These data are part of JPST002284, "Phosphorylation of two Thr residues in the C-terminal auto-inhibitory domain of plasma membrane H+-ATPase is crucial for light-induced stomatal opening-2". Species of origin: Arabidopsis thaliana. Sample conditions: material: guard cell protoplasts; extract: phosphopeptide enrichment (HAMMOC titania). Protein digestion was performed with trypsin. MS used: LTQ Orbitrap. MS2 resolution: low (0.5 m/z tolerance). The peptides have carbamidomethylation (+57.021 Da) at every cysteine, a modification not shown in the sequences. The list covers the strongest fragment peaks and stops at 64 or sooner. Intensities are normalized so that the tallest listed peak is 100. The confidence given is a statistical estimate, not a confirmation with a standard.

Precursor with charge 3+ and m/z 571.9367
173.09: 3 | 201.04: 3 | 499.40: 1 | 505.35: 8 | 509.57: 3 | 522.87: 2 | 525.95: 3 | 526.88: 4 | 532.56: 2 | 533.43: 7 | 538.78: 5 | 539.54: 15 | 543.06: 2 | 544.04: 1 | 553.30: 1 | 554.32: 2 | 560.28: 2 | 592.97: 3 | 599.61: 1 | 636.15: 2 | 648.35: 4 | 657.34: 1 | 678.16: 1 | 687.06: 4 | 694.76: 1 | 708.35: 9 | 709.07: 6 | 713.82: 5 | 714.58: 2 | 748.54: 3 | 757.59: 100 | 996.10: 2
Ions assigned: a2+ 173.09, b2+ 201.04, y12+++ 505.35, y8++ 509.57, y9++ 592.97, y10-H2O++ 648.35, b12-H3PO4++ 687.06, y12-H3PO4++ 708.35, y11++ 713.82, y12++ 757.59
Match: SISIES(ph)PRQPKS(ph)PK (very high)
Modifications: phosphorylation on S6 and phosphorylation on S12
Molecular formula: C67H118N20O28P2
Error: -1.0 ppm
Explained intensity: 68%
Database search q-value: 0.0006
Measured neutral mass: 1712.788 Da
Order not fixed by the main ion series: S1-I2, I4-E5, P7-K14